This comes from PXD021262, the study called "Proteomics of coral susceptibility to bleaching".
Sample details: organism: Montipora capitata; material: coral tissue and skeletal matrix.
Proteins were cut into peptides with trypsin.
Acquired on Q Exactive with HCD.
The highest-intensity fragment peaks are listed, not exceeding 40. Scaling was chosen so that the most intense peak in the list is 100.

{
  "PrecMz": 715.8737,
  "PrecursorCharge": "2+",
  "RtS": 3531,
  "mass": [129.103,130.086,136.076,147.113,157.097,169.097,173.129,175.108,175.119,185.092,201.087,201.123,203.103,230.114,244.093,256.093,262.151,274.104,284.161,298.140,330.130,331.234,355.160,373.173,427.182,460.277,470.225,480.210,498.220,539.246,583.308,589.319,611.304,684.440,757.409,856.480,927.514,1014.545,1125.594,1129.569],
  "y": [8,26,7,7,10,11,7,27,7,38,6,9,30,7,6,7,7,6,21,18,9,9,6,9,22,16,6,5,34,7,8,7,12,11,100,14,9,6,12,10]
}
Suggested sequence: TTVDSAVPAEEALK, probability 99%
Monoisotopic mass: 1429.7300 Da
Precursor error: +2.0 ppm
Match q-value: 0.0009
Annotation:
y1: 147.113
y3: 331.234
y4: 460.277
y5: 589.319
y7: 757.409
y8: 856.480
y9: 927.514
y10: 1014.545
y11: 1129.569
b2: 203.103
y1-H2O: 129.103
y1-NH3: 130.086
b2-H2O: 185.092
b3-H2O: 284.161
a2: 175.108
int(PA): 169.097
int(TV-CO): 173.129
int(AE): 201.087
int(TV): 201.123
int(DSA-H2O): 256.093
int(DSA): 274.104
int(PAE): 298.140
int(AEE): 330.130
int(VDSA): 373.173
int(PAEE): 427.182
int(PAEEA): 498.220
int(PAEEAL): 611.304